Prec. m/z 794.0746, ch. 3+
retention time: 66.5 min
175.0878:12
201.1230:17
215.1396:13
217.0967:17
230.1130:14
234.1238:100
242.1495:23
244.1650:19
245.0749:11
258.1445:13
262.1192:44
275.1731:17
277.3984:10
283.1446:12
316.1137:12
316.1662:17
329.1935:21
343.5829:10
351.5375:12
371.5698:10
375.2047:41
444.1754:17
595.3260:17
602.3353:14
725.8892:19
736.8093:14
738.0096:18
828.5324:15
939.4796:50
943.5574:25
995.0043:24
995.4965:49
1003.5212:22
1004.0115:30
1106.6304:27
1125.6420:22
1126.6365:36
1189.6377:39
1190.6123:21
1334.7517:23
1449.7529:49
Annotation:
* 275.1731 = y2 +QK
* 828.5324 = y7
* 943.5574 = y8 +D
* 1106.6304 = y9 +Y
* 1334.7517 = y11 +DL
* 1449.7529 = y12 +D
* 939.4796 = y16^2+
* 1003.5212 = y17^2+ +Q
* 262.1192 = b2 +NF
* 375.2047 = b3 +L
* 258.1445 = y2-NH3
* 995.0043 = y17-NH3^2+
* 234.1238 = a2
* 1190.6123 = precursor^2+
* 242.1495 = internal-LQ
* 316.1137 = internal-DEA
* 444.1754 = internal-QDEA
Assignment: NFLQDEAIDDLYDKLAQLQK - high, 90%
Modifications: none
Share of listed intensity explained: 54%
Organism: Anaerostipes caccae
Order not fixed by the main ion series: N1-F2, D5-I8, D10-L11, K14-L18, Q19-K20

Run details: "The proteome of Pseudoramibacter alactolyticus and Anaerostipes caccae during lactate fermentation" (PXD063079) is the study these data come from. Species in the dataset: Anaerostipes caccae and Pseudoramibacter alactolyticus. Recorded for this sample: material: cells; time: mid-exponential phase. Cleaved with trypsin. These are HCD spectra acquired on Q Exactive.